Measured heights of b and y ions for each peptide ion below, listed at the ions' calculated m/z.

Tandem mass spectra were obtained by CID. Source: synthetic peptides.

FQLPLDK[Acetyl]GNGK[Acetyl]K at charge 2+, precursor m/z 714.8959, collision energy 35
276.134   380 b2
374.240   30 y3
389.218   290 b3
471.258   10 b8^2+
486.271   10 b4
488.283   30 y4
520.790   170 y9^2+
528.280   20 b9^2+
545.304   100 y5
577.332   460 y10^2+
599.355   40 b5
641.362   30 y11^2+
830.437   70 y7
884.488   60 b7
941.509   20 b8
943.521   20 y8
1040.573   1000 y9
1055.552   20 b9
1153.658   220 y10
1282.679   40 b11

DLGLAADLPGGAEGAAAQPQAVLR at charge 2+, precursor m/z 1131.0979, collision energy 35
387.271   20 y3
399.224   20 b4
458.309   20 y4
470.261   30 b5
541.298   50 b6
586.367   30 y5
656.325   90 b7
683.420   750 y6
698.371   20 y15^2+
746.897   70 y16^2+
769.409   320 b8
803.439   50 y17^2+
811.478   260 y7
866.462   10 b9
882.516   210 y8
896.471   30 y19^2+
923.483   20 b10
931.990   40 y20^2+
953.553   200 y9
980.505   20 b11
1017.042   100 y22^2+
1024.590   40 y10
1051.542   80 b12
1073.584   20 y23^2+
1081.611   170 y11
1180.584   80 b13
1210.654   120 y12
1237.606   10 b14
1281.691   50 y13
1308.643   110 b15
1338.712   50 y14
1379.680   70 b16
1395.734   60 y15
1450.717   140 b17
1492.787   1000 y16
1578.776   340 b18
1605.871   90 y17
1720.898   70 y18
1791.935   30 y19
1803.887   20 b20
1862.972   10 y20
1874.924   10 b21
1973.993   20 b22
1976.056   10 y21

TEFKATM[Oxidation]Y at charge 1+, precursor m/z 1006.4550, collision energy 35
329.117   60 y2
378.166   120 b3
430.164   50 y3
501.201   30 y4
506.261   170 b4
577.298   530 b5
629.296   280 y5
678.346   470 b6
776.365   1000 y6
825.381   620 b7
905.407   20 y7

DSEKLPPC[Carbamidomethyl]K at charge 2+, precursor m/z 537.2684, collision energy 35
203.066   10 b2
287.148   30 b5^2+
307.143   40 y2
332.109   30 b3
335.674   50 b6^2+
371.718   70 y6^2+
384.200   20 b7^2+
404.196   130 y3
436.239   50 y7^2+
460.204   150 b4
464.216   20 b8^2+
479.755   230 y8^2+
501.249   1000 y4
573.288   400 b5
614.333   280 y5
670.341   180 b6
742.428   120 y6
767.393   20 b7
871.471   40 y7
927.424   90 b8

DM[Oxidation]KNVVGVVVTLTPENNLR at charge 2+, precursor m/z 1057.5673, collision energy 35
391.165   22 b3
505.208   43 b4
516.289   87 y4
604.276   109 b5
645.331   22 y5
677.888   22 y12^2+
686.879   65 b13^2+
703.344   174 b6
742.384   1000 y6
760.366   65 b7
805.467   22 y15^2+
843.432   826 y7
859.434   261 b8
913.969   43 b17^2+
926.536   217 y17^2+
956.516   348 y8
958.503   283 b9
1000.054   761 y18^2+
1156.632   761 y10
1158.619   174 b11
1255.700   870 y11
1271.703   304 b12
1354.769   261 y12
1372.750   370 b13
1411.790   1000 y13
1510.859   522 y14
1609.927   87 y15
1723.970   109 y16
1940.016   43 b18

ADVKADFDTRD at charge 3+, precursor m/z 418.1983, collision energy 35
134.045   20 y1
187.071   220 b2
253.614   60 y4^2+
286.140   50 b3
290.146   20 y2
300.653   30 b6^2+
327.148   110 y5^2+
374.187   110 b7^2+
384.662   10 y6^2+
391.194   280 y3
431.701   50 b8^2+
482.225   10 b9^2+
484.228   170 y8^2+
485.272   90 b5
506.221   270 y4
533.762   1000 y9^2+
560.275   50 b10^2+
591.275   520 y10^2+
600.299   120 b6
653.289   30 y5
747.367   30 b7
839.353   20 y7

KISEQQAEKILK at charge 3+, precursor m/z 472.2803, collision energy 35
147.113   60 y1
242.186   60 b2
251.192   40 y4^2+
260.197   50 y2
293.663   50 b5^2+
329.218   20 b3
351.231   50 y6^2+
357.693   30 b6^2+
373.281   50 y3
393.211   20 b7^2+
415.261   20 y7^2+
457.733   30 b8^2+
458.261   70 b4
479.290   60 y8^2+
501.376   80 y4
543.811   40 y9^2+
578.322   190 b10^2+
586.320   90 b5
587.327   920 y10^2+
630.419   130 y5
634.864   340 b11^2+
643.869   1000 y11^2+
701.456   190 y6
714.378   50 b6
785.415   20 b7
829.514   30 y7
914.458   60 b8

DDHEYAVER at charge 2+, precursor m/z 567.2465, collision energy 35
175.119   40 y1
249.085   20 b4^2+
304.162   50 y2
368.120   130 b3
403.230   70 y3
452.220   1000 y7^2+
474.267   190 y4
480.191   40 b8^2+
497.163   210 b4
509.733   370 y8^2+
637.330   500 y5
660.226   70 b5
731.263   60 b6
766.373   410 y6
830.332   60 b7
903.432   30 y7
959.374   60 b8

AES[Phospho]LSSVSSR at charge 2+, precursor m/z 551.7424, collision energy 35
175.119   30 y1
201.087   160 b2
262.151   80 y2
311.661   10 y6^2+
349.183   620 y3
368.085   110 b3
448.251   220 y4
451.703   120 y8^2+
481.169   60 b4
516.224   80 y9^2+
535.283   540 y5
568.201   80 b5
622.315   1000 y6
655.233   20 b6
735.400   140 y7
754.302   40 b7
841.334   20 b8
902.398   300 y8
928.366   10 b9